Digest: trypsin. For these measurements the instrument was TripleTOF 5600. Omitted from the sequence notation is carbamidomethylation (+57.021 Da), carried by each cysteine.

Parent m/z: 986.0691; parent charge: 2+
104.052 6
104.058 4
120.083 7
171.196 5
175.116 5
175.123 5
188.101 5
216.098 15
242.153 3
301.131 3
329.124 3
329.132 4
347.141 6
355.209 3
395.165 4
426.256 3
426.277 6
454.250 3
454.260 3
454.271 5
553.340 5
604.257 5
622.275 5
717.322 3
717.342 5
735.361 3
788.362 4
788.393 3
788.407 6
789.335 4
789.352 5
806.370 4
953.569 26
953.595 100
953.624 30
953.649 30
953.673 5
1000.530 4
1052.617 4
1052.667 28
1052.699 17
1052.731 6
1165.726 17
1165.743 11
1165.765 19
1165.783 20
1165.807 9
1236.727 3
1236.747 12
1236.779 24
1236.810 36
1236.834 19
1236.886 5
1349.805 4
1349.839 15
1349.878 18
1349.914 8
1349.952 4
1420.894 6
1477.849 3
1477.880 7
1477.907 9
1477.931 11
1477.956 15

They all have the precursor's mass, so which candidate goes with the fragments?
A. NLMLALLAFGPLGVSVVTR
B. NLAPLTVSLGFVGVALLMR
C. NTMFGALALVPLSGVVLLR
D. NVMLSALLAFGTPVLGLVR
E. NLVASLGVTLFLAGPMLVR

C, i.e. NTMFGALALVPLSGVVLLR. The number of matched b and y ions is 1 for A, 1 for B, 11 for C, 1 for D and 1 for E.

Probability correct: 0.99
Labelled peaks: 1236.810 y12, 953.624 y9, 1052.667 y10, 1165.765 y11, 1349.878 y13, 216.098 b2, 1477.956 y15, 120.083 imm(F), 104.052 imm(M), 347.141 b3, 175.116 y1, 622.275 b6, 789.352 b8-NH3, 604.257 b6-H2O, 454.271 int. PLSGV, 717.342 b7-H2O, 553.340 int. PLSGVV, 188.101 a2, 788.362 b8-H2O, 1000.530 b10-H2O, 242.153 int. GAL, 735.361 b7, 329.124 b3-H2O